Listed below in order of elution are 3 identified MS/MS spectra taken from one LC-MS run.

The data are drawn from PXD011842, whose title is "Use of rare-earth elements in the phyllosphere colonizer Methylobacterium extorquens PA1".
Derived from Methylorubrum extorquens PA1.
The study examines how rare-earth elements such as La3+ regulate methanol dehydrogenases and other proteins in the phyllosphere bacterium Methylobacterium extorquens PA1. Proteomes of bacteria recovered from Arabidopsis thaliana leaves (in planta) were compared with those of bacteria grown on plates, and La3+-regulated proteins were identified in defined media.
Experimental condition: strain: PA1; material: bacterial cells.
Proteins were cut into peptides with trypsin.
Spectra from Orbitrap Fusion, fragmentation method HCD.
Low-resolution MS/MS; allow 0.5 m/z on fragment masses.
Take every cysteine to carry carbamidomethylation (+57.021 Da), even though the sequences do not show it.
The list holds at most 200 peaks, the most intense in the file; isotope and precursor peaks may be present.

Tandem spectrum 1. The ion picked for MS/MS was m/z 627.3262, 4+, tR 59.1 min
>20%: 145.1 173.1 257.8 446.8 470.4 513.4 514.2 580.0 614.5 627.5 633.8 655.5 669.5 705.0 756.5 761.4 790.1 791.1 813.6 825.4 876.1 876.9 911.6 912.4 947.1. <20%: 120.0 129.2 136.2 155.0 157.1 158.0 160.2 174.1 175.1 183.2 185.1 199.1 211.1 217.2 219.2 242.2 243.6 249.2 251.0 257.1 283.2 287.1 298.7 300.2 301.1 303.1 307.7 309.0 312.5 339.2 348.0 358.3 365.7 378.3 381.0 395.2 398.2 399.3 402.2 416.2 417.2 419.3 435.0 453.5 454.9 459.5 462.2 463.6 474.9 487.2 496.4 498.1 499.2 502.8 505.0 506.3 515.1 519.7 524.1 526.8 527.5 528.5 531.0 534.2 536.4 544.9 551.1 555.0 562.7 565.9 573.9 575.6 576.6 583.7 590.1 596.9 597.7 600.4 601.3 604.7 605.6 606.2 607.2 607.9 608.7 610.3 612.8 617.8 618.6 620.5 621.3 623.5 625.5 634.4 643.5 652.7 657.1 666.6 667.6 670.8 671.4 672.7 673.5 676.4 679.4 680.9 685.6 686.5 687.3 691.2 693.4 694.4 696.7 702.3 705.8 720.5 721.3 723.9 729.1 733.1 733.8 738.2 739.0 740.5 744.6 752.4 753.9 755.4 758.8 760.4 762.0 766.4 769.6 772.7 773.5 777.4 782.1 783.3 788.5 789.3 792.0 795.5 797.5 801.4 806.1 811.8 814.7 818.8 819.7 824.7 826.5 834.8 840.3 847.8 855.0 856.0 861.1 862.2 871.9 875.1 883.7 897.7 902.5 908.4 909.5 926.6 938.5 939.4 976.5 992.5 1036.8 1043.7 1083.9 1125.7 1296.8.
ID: TAPFGDQERAHLDAALGAATPIQR
Match confidence: 90%
Alternatives: nothing close
Elemental formula: C108H172N34O35
Precursor neutral mass: 2505.276 Da
Identified fragments: Imm-F (120.0), a2 (145.1), b2 (173.1), a3 (242.2), y5^2 (307.7), y3-NH3 or b4-H2O (399.3), y3 (416.2), y4 (513.4), y4 iso1 (514.2), y5 (614.5), y6 (685.6), y6 iso1 (686.5), b14^2 (755.4), y7 (756.5), y8-H2O (795.5), y8 (813.6), y8 iso1 (814.7), b17^2 (876.1), b18^2 (911.6), y9 (926.6), b19^2 (947.1), y13 (1296.8)

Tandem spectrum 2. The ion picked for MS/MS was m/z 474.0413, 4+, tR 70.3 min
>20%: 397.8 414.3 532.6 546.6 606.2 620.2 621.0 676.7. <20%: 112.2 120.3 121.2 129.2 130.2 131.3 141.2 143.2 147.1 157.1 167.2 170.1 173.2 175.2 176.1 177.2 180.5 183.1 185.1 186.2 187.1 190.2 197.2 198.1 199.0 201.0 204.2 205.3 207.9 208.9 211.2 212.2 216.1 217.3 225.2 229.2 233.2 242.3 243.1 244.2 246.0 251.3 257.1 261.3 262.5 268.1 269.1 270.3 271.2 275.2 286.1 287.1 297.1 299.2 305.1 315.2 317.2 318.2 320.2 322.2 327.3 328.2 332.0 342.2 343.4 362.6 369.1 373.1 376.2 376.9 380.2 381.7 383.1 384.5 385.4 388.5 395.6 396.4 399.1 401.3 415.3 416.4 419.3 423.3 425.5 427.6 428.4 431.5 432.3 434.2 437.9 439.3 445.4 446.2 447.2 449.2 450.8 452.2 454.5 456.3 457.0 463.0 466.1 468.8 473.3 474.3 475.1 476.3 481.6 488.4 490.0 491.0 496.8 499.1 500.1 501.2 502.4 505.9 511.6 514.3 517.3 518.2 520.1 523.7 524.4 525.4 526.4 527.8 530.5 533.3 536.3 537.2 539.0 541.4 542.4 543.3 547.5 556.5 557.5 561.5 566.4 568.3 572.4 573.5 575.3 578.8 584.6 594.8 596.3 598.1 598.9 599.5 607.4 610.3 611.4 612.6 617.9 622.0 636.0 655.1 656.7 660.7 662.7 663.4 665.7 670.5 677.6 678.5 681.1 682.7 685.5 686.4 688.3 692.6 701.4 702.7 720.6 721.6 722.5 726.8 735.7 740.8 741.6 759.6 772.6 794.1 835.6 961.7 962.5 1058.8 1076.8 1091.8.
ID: VAVRRPDLALFLQPLGK
Match confidence: 99%
Alternatives: nothing close
Elemental formula: C88H149N25O21
Precursor neutral mass: 1892.136 Da
Identified fragments: Imm-F (120.3), a2 (143.2), y1 (147.1), y2 (204.2), y4^2 (207.9), a3 (242.3), y3 (317.2), b7^2 (397.8), y4 (414.3), y4 iso1 (415.3), b8^2 (454.5), b9^2 (490.0), y5-NH3 (525.4), y5-NH3 iso1 (526.4), b10^2 (546.6), b11^2 (620.2), b12^2 (676.7)

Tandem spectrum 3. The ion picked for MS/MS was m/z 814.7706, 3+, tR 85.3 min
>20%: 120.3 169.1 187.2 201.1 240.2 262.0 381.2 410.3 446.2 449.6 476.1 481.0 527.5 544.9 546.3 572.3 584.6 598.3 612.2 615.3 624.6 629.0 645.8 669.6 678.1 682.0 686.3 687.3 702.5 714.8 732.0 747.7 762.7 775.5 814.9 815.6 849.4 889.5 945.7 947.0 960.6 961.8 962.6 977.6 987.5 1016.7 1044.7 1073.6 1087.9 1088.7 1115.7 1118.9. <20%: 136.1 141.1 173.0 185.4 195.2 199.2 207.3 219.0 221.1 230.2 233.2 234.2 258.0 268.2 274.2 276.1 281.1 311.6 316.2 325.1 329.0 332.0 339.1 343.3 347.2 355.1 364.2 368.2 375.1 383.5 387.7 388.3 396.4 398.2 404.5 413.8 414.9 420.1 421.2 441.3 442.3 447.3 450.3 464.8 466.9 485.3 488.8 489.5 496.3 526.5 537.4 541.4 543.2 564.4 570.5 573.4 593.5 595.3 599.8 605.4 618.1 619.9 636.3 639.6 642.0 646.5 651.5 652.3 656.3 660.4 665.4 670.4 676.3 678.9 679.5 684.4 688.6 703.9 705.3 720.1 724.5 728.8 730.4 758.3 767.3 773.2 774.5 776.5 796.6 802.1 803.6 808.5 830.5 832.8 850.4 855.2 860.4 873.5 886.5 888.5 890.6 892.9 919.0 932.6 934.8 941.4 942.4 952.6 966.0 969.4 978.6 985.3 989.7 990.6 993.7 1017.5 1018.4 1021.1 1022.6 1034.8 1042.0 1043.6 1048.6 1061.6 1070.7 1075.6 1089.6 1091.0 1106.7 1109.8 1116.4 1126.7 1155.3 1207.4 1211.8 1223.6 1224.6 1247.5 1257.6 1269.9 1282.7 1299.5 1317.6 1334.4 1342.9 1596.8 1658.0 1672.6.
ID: TIRDMLEQTPAVAAGLETGLVEK
Match confidence: 99%
Alternatives: nothing close
Elemental formula: C105H180N28O36S
Precursor neutral mass: 2441.290 Da
Identified fragments: a3 (343.3), b11^2 (629.0), y6 (646.5), y14^2 (678.1), y15^2 (728.8), b6 (730.4), y7 (775.5), y7 iso1 (776.5), y9 (945.7), b8 (987.5), y10 (1016.7), y10 iso1 (1017.5), b20^2 (1034.8), b9-H2O or y11-NH3 (1070.7), y11 (1087.9), b9 (1088.7), b9 iso1 (1089.6)